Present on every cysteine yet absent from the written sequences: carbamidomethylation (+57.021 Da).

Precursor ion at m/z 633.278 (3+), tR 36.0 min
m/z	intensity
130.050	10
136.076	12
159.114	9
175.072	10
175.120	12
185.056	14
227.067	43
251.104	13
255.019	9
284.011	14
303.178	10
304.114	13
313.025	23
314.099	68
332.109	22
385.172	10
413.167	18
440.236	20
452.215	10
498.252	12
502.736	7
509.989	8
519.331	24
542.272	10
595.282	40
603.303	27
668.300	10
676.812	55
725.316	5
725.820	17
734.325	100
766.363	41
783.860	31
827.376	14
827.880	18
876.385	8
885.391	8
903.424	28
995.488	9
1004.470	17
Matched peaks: 130.05 -> b1, 136.08 -> imm. Y, 175.12 -> y1, 227.07 -> b2-H2O, 303.18 -> y2, 304.11 -> a3, 314.10 -> b3-H2O, 332.11 -> b3, 413.17 -> b4-H2O, 440.24 -> y3, 452.22 -> y6^2, 502.74 -> y7^2, 595.28 -> y9^2, 603.30 -> y4, 668.30 -> y10-NH3^2, 676.81 -> y10^2, 725.32 -> y11-H2O^2, 725.82 -> y11-NH3^2, 734.33 -> y11^2, 766.36 -> y5, 783.86 -> y12^2, 827.38 -> y13^2, 827.88 -> y13^2 iso1, 876.39 -> y14-NH3^2, 903.42 -> y6, 1004.47 -> y7
Putative IDs:
#1 (ac)-SDSVDYGQTHYYHQR (99%)
Modifications: acetylation on the N-terminus; Calculated mass: 1896.8027 Da; Cleavages seen: 13 of 14; From protein: Protein Smaug homolog 1 (SAMD4A, Q9UPU9); Location: 166-180; Precursor neutral mass: 1896.812 Da

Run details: The specimen is from Homo sapiens. Digestion enzyme: trypsin. The experiment used HCD for fragmentation.